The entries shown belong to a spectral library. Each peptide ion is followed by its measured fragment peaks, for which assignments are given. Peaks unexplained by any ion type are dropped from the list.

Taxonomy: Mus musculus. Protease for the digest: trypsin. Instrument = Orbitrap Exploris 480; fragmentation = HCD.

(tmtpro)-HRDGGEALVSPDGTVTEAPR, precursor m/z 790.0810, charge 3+
175.12:19 y(1);213.09:9 internal PD;255.15:25 y(2)-NH3
270.11:5 internal PDG;272.17:18 y(2);300.12:6 internal SPD
326.18:6 y(3)-NH3;343.21:39 y(3);470.24:18 b(6)-NH3(2+)
472.25:8 y(4);478.75:40 b(6)(2+);505.75:25 b(7)-NH3(2+)
514.27:57 b(7)(2+);521.76:11 y(10)(2+);565.28:8 y(11)(2+)
570.81:100 b(8)(2+);573.30:23 y(5);620.34:45 b(9)(2+)
654.85:13 b(10)-H2O(2+);663.86:36 b(10)(2+);672.37:14 y(6)
769.90:15 b(12)(2+);773.42:13 y(7);830.44:98 y(8)
839.93:10 b(14)-H2O(2+);848.93:6 b(14)(2+);849.43:9 b(14)(2+) 13C
945.47:32 y(9);956.49:14 b(6);1010.50:6 b(7)-NH3
1027.53:21 b(7);1042.52:81 y(10);1112.62:21 a(8)
1123.59:6 b(8)-NH3;1129.55:63 y(11);1140.61:19 b(8)
1211.69:21 a(9);1228.62:24 y(12);1239.68:14 b(9)
1298.71:8 a(10);1308.70:9 b(10)-H2O;1326.71:10 b(10)
1341.71:6 y(13);1412.74:8 y(14);1655.82:10 y(17)
Match confidence: near certain

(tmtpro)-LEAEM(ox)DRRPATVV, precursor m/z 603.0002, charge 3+
217.16:8 y(2);305.22:4 tag ion;399.75:39 y(7)(2+)
418.30:7 b(1);457.27:6 y(8)(2+);486.30:4 y(5)
547.35:15 b(2);581.67:100 precursor-CH4SO(3+);618.38:14 b(3)
642.40:8 y(6);652.84:6 b(8)-NH3(2+);719.43:6 a(4)
736.89:5 b(10)-NH3(2+);747.43:8 b(4);781.48:7 y(7)-NH3
798.50:15 y(7);945.50:8 b(6)-CH4SO
Match confidence: near certain

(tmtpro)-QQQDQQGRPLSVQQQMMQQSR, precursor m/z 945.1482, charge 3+
158.09:6 y(1)-NH3;175.12:38 y(1);245.13:6 y(2)-NH3
257.13:10 internal QQ;305.22:10 tag ion;390.21:7 y(3)
405.28:9 a(1);433.28:27 b(1);518.27:8 y(4)
561.34:10 b(2);637.34:21 b(8)(2+);649.31:10 y(5)
689.40:11 b(3);780.35:13 y(6);785.92:9 b(11)(2+)
804.42:40 b(4);858.94:8 y(14)(2+);899.49:10 b(13)(2+)
908.41:13 y(7);932.49:7 b(5);939.47:14 precursor-NH3(3+)
963.52:8 b(14)(2+);1007.00:21 y(17)-NH3(2+);1015.51:100 y(17)(2+)
1027.55:9 b(15)(2+);1036.47:16 y(8);1073.02:9 y(18)(2+)
1147.50:6 y(9)-NH3;1164.53:16 y(9);1192.57:8 y(20)-NH3(2+)
1201.09:20 y(20)(2+);1256.63:10 b(8)-NH3;1263.60:11 y(10)
1321.66:8 b(20)-NH3(2+);1350.64:29 y(11);1560.77:60 y(13)
Match confidence: near certain

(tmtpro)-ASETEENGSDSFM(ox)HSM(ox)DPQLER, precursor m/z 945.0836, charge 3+
120.08:6 imm. F;172.07:2 internal NG;175.12:17 y(1)
226.12:4 internal PQ;231.10:2 internal ET;304.16:2 y(2)
305.22:4 tag ion;348.26:2 a(1);376.25:7 b(1)
417.25:3 y(3);463.29:3 b(2);532.76:5 y(9)-CH4SO(2+)
564.76:5 y(9)(2+);592.33:10 b(3);625.33:4 y(5)-NH3
642.36:100 y(5);675.37:2 b(4)-H2O;693.38:9 b(4)
757.39:5 y(6);794.43:4 a(5);822.42:12 b(5)
840.43:4 y(7)-CH4SO;923.47:2 a(6);923.75:3 precursor-CH4SO(3+)
927.45:12 y(8)-CH4SO;951.46:11 b(6);973.45:2 y(8)-H2O
991.45:6 y(8);1064.52:8 y(9)-CH4SO;1122.53:4 b(8)
1128.51:5 y(9);1211.55:2 y(10)-CH4SO;1307.56:3 b(10)-NH3
1324.59:6 b(10);1411.63:3 b(11);1530.70:2 a(12)
1558.69:4 b(12);1641.72:2 b(13)-CH4SO
Match confidence: near certain

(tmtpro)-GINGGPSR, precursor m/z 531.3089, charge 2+
157.11:12 y(1)-H2O;158.09:19 y(1)-NH3;175.12:100 y(1)
212.10:12 internal GGP;305.22:11 tag ion;342.18:53 y(3)-NH3
359.21:17 y(3);362.24:34 b(1);399.20:17 y(4)-NH3
416.23:14 y(4);456.22:20 y(5)-NH3;473.25:29 y(5)
475.32:35 b(2);522.80:13 precursor-NH3(2+);570.27:33 y(6)-NH3
587.29:23 y(6);589.37:31 b(3);646.39:38 b(4)
700.38:12 y(7);703.41:87 b(5)
Match confidence: near certain